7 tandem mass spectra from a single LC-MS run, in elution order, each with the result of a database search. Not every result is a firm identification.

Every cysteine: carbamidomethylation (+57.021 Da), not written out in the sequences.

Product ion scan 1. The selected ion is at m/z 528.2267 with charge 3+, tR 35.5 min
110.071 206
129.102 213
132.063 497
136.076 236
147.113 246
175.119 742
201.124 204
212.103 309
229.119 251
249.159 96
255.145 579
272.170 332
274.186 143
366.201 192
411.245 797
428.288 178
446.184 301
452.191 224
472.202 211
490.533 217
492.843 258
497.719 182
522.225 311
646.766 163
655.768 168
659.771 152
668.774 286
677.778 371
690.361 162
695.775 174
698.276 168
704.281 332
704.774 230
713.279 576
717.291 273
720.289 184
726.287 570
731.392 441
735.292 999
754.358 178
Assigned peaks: y1 +R 175.119, y2 +V 274.186, y3 +H 411.245, y12++ 677.778, y12+++ 452.191, y13++ +D 735.292, y13+++ 490.533, b2 +ID 229.119, b13++ 704.774, y12-H2O++ 668.774, y13-H2O++ 726.287, b13-H2O++ 695.775, a2 201.124, prec-H2O+++ 522.225, immonium H 110.071
Putative peptide: IDESSLTGESDHVR plus a calcium ion in place of two protons (+37.947 Da), site not determined 0.40 or another sequence or form 0.60

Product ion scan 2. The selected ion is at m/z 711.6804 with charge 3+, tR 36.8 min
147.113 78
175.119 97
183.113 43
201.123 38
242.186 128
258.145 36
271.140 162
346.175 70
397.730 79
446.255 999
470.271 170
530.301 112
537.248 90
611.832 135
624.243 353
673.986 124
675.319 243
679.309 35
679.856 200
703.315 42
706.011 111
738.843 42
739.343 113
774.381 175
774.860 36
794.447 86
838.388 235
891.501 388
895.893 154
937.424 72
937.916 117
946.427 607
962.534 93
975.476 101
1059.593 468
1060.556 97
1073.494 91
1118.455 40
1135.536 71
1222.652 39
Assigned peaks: y1 +R 175.119, y8 675.319, y9 +V 774.381, y16++ 738.843, y19++ +GAA 838.388, y20++ +D 895.893, y21++ +T 946.427, y22+++ +K 673.986, b2 +IK 242.186, b5++ +TDG 258.145, b13 1222.652, b13++ 611.832, y21-H2O++ 937.424, y21-NH3++ 937.916, prec-NH3+++ 706.011, internal VGGG 271.140
Putative peptide: IKTDGAAPNVAPSDVGGGGGTNR + a sodium ion in place of a proton (+21.982 Da) (site open) 0.40 or another sequence or form 0.60

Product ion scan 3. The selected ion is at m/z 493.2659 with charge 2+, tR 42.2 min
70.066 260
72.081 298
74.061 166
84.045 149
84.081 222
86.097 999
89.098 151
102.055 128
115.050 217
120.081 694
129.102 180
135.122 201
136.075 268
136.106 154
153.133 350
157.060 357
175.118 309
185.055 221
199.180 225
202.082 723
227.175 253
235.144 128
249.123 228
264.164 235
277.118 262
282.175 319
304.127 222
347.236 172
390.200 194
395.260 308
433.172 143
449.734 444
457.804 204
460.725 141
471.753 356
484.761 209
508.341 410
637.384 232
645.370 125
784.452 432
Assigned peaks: y1 +K[+6.0201] 153.133, y2 +E 282.175, y3 +L 395.260, y4 +L 508.341, y5 +E 637.384, y6 +F 784.452, b2 +SN 202.082, y1-H2O 135.122, y1-NH3 136.106, y2-H2O 264.164, b2-NH3 185.055, internal LL-CO 199.180, internal LL 227.175, internal FE-CO 249.123, internal FE 277.118, internal FEL 390.200, immonium E-H2O 84.045, immonium L/I 86.097, immonium E 102.055, immonium F 120.081
Putative peptide: SNFELLEK[+6.0201] 0.99
Chemical formula: C38[13C]6H70N10O15; Monoisotopic mass: 984.5223 Da; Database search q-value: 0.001

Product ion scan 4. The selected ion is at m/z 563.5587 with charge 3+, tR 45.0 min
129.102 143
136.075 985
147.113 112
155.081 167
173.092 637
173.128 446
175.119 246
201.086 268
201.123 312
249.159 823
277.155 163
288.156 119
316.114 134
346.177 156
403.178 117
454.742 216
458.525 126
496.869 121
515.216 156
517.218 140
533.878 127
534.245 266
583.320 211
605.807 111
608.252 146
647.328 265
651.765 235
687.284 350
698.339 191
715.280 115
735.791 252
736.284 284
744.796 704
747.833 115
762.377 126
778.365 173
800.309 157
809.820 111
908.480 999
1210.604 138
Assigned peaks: y1 +R 175.119, y4 +NNM 534.245, y5 +L 647.328, y6 +M 778.365, y11++ 608.252, y12++ +S 651.765, y13++ +A 687.284, y13+++ 458.525, y14++ +D 744.796, y14+++ 496.869, b2 +AE 201.086, b3 +D 316.114, y3-NH3 403.178, y4-NH3 517.218, y14-H2O++ 735.791, y14-NH3++ 736.284, y15-H2O++ 800.309, a2 173.092
Putative peptide: AEDASGEAAAMLNNMR with a calcium ion in place of two protons (+37.947 Da) (unlocalised) 0.90

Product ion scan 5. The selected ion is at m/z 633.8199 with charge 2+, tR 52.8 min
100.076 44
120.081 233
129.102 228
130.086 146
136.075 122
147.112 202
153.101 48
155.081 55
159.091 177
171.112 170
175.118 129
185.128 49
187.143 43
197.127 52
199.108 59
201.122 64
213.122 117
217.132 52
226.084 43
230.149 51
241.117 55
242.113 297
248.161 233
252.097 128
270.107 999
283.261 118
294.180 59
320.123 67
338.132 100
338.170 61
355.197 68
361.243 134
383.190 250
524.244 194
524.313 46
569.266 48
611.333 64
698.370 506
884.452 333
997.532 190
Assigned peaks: y1 +K 147.112, y2 +T 248.161, y3 +L 361.243, y4 +Y 524.313, y5 +S 611.333, y6 +S 698.370, y7 +W 884.452, y8 +L 997.532, b2 +[+26.0157]-EN 270.107, b3 +L 383.190, b4 +W 569.266, y1-H2O 129.102, y1-NH3 130.086, y2-H2O 230.149, b2-H2O 252.097, a2 242.113, a3 355.197, internal SSY-H2O 320.123, internal SSY 338.132, immonium Y 136.075, immonium W 159.091
Putative peptide: [+26.0157]-ENLWSSYLTK 0.90
Monoisotopic mass: 1265.6292 Da; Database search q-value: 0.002

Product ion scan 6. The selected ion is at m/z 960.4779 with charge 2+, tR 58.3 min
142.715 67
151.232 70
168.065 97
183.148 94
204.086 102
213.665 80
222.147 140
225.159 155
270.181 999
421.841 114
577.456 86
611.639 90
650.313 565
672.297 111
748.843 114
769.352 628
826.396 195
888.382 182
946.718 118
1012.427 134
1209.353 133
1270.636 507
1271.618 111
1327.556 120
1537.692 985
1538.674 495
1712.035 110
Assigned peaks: y6 650.313, y9 +PQD[+21.9819] 1012.427, y11 +WE 1327.556, y13 +PI 1537.692, y13++ 769.352, b3 +GVI 270.181, b11 1270.636
Putative peptide: GVILPIWEPQDPSFGDK with a sodium ion in place of a proton (+21.982 Da) (unlocalised) 0.40 or another sequence or form 0.60

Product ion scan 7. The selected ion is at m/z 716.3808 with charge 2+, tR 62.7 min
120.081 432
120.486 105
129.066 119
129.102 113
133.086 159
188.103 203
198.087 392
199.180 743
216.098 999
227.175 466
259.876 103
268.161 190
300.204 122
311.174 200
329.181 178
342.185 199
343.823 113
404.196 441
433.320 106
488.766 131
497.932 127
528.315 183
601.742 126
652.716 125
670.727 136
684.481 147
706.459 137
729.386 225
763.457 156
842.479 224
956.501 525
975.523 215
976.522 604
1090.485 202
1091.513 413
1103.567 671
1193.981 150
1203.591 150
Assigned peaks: y2 +DK[+6.0201] 268.161, y4 +FL 528.315, y6 +SN 729.386, y7 +L 842.479, y8 +N 956.501, y9 +F 1103.567, b2 +NT 216.098, b3 +L 329.181, b2-H2O 198.087, b3-H2O 311.174, a2 188.103, immonium F 120.081
Putative peptide: NTLFNLSNFLDK[+6.0201] 0.99
Chemical formula: C59[13C]6H100N16O20; Monoisotopic mass: 1430.7501 Da; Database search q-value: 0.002

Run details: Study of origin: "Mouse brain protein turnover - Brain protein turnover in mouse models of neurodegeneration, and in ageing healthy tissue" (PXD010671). The sample comes from Mus musculus. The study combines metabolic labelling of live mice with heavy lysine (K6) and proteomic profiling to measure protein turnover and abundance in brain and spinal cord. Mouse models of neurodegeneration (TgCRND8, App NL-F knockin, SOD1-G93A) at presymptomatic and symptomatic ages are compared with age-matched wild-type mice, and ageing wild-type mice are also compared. Sample details: medium: heavy lysine (13C6-lysine) diet. The peptides result from digestion with trypsin. Tandem mass spectra were obtained on Q Exactive by means of HCD fragmentation.